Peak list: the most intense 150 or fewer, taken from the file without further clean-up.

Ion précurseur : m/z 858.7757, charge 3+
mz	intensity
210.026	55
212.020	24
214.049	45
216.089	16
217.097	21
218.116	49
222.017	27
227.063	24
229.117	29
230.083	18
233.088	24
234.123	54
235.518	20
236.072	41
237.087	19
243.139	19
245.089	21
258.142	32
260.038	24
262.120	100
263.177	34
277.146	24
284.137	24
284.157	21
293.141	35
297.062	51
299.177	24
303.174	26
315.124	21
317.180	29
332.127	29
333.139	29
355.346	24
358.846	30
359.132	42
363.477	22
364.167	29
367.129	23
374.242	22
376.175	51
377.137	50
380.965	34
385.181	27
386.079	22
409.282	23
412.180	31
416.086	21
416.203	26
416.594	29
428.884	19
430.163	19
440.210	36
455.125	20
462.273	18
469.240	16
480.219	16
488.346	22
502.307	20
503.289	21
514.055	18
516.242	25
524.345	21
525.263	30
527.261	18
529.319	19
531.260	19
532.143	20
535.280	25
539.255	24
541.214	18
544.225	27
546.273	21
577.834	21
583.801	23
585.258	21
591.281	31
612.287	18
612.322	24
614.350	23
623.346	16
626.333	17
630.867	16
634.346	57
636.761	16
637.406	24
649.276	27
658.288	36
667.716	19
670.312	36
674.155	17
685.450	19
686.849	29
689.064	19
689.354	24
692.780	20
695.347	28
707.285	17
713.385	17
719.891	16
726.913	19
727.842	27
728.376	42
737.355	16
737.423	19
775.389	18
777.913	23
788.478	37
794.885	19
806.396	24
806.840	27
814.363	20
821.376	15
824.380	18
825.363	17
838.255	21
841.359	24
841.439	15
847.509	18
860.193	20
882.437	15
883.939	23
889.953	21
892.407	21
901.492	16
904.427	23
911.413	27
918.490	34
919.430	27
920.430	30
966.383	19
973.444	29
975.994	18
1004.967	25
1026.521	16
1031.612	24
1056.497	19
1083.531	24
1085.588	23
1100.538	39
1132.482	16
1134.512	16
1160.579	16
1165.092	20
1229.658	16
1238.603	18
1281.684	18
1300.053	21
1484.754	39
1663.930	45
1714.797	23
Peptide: NFNFLYDVNSSIEDKLTSIVQK (uncertain)
Measured neutral mass: 2573.305 Da
Assigned peaks: 374.242 y3; 788.478 y7; 1031.612 y9; 262.120 b2; 258.142 y2-NH3; 245.089 b2-NH3; 359.132 b3-NH3; 234.123 a2

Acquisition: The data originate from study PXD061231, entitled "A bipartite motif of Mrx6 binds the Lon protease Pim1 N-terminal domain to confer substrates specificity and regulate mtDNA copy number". Sample origin: Saccharomyces cerevisiae. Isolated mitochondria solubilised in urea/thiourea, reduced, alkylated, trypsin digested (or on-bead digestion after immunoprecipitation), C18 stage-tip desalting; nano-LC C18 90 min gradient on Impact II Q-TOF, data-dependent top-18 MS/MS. The sample: material: mitochondria. For digestion, trypsin was used. Instrument used: impact II. Fragments with a clear isotope pattern were recalculated as singly charged ions.